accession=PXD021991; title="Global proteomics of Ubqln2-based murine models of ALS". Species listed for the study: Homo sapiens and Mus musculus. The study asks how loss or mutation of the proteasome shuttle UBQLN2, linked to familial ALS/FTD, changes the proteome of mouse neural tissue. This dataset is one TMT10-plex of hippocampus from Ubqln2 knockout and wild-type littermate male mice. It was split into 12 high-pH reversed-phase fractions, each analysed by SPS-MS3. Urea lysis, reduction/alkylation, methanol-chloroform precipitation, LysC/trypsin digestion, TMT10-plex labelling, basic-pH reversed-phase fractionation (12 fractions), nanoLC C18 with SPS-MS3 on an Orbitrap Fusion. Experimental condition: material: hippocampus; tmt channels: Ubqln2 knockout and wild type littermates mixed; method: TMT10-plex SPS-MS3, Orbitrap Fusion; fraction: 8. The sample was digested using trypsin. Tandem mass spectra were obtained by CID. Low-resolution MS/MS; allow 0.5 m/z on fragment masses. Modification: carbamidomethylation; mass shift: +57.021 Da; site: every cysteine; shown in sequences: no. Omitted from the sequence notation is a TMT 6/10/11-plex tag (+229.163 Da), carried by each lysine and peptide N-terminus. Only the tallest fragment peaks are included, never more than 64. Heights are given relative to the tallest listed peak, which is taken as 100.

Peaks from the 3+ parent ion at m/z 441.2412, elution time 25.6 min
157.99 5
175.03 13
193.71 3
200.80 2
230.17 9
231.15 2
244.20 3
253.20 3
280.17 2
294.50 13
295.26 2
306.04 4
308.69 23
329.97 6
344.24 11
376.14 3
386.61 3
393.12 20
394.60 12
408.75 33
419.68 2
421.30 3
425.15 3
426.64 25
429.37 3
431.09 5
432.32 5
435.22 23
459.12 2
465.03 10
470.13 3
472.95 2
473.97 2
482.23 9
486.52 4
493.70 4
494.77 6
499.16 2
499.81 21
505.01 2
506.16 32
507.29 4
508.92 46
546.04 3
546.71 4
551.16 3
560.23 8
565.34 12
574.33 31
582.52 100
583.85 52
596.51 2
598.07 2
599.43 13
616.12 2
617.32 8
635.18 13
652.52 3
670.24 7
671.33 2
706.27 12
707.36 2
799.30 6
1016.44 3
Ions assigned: 175.03 [y1] | 306.04 [y2] | 393.12 [y3] | 506.16 [y4] | 635.18 [y5] | 706.27 [y6] | 308.69 [b3²⁺] | 344.24 [b4²⁺] | 408.75 [b5²⁺] | 465.03 [b6²⁺] | 1016.44 [b7] | 508.92 [b7²⁺] | 574.33 [b8²⁺] | 157.99 [y1-NH3] | 799.30 [b5-NH3] | 499.81 [b7-H2O²⁺] | 565.34 [b8-H2O²⁺] | 435.22 [p-H2O³⁺] | 507.29 [y4 isotope] | 707.36 [y6 isotope]
Sequence: RTEAELSMR
Match confidence: confident, 99%
Formula: C51[13C]4H97N16[15N]O18S; Error: -0.4 ppm; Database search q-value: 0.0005; Observed mass: 1320.702 Da; Order taken from the database: R1-E3